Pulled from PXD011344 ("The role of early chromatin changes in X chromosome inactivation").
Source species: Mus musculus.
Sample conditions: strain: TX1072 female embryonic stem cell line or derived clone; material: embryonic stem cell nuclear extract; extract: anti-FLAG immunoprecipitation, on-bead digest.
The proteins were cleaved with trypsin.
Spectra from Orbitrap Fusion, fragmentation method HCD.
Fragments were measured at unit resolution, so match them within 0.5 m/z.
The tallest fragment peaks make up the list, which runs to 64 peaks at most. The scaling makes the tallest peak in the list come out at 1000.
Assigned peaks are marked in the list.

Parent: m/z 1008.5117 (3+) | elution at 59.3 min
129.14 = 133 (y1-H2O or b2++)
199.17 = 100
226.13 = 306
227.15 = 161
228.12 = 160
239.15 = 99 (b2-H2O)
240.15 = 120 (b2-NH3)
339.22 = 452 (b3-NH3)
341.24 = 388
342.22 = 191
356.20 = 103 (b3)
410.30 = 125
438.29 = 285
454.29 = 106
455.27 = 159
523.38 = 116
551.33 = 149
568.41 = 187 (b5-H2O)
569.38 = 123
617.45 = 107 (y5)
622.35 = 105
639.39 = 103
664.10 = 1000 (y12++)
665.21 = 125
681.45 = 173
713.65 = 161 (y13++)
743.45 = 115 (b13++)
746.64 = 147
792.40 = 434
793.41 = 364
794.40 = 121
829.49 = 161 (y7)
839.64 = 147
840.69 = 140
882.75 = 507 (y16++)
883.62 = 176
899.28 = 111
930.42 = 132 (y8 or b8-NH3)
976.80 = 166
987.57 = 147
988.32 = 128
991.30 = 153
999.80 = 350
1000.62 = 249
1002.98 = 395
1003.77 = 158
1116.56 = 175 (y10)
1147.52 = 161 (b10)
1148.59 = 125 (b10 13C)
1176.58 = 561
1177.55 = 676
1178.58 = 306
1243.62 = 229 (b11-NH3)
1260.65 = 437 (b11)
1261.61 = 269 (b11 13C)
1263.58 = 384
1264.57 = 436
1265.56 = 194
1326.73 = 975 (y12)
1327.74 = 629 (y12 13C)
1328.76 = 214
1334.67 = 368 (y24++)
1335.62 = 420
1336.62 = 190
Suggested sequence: QKVTEECEEAIPQLVPIGETPDKENVK, 90%
Formula: C130H215N33O47S; Theoretical neutral mass: 3022.5169 Da; Explained intensity: 41%; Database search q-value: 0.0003; Source protein: Ribosomal L1 domain-containing protein 1 (Rsl1d1, Q8BVY0); Position in protein: 341-367; Species: Mus musculus; Neutral mass: 3022.513 Da; Residues the ladder does not order: Q1-V3, T4-A10, P12-Q13, P16-I17, G18-T20, P21-D22, K23-K27